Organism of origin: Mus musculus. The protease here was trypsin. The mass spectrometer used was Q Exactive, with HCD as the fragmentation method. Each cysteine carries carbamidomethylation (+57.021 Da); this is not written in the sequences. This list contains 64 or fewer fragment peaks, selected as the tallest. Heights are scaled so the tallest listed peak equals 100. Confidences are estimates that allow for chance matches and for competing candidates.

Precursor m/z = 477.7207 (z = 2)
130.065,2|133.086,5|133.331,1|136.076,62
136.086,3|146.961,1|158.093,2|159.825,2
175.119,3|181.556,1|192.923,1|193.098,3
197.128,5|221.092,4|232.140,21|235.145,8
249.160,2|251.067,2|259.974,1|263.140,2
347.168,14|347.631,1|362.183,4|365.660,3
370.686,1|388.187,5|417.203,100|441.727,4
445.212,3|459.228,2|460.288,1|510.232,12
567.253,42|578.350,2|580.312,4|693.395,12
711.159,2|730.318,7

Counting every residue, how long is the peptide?
8 residues.

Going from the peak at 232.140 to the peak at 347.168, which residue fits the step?
For a gap of 115.028, the match is aspartate (D), with residue mass 115.027.

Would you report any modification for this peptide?
Yes (cyclisation to pyroglutamate on the N-terminus).

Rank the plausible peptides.
[Gln->pyro-Glu]-QIYGYDGR (99%)

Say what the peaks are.
y1 +R at 175.119, y2 +G at 232.140, y3 +D at 347.168, y4 +Y at 510.232, y5 +G at 567.253, y6 +Y at 730.318, y6 2+ at 365.660, b3 +[Gln->pyro-Glu]-QIY at 388.187, b4 +G at 445.212, y1-NH3 at 158.093, a2 at 197.128, internal-YG-CO at 193.098, internal-YG at 221.092, imm(Y) at 136.076

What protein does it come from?
Serine protease 23 (Prss23, Q9D6X6), residues 128 to 135.